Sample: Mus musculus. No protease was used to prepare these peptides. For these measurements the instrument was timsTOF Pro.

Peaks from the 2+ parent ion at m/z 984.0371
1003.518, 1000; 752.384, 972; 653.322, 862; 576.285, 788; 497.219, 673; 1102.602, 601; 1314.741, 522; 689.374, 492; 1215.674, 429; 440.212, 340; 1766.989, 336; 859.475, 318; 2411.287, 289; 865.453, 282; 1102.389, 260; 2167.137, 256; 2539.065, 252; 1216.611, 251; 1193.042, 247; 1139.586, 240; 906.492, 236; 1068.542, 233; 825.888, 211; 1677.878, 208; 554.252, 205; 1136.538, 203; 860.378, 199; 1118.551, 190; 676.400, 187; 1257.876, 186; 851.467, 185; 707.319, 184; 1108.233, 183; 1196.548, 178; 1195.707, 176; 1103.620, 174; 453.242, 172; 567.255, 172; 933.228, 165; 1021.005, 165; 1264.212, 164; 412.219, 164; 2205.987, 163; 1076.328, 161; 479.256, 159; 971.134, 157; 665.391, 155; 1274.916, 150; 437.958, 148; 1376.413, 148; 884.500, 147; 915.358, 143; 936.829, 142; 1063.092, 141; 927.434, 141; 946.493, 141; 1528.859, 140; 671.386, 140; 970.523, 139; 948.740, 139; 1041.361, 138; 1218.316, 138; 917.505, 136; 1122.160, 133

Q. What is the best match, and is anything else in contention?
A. {"(+42.01)-ASPAAGGVVIVGSGLIGRSWA": "99%"}

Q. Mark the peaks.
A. y5 576.285 | y6 689.374 | y8 859.475 | y9 946.493 | y10 1003.518 | y11 1102.602 | y12 1215.674 | y13 1314.741 | y19 1766.989 | b5 440.212 | b7 554.252 | b8 653.322 | b9 752.384 | a5 412.219 | internal PAAGGV 453.242

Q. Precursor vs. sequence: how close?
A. Compared with the calculated m/z (984.0391), the error amounts to -2.0 ppm.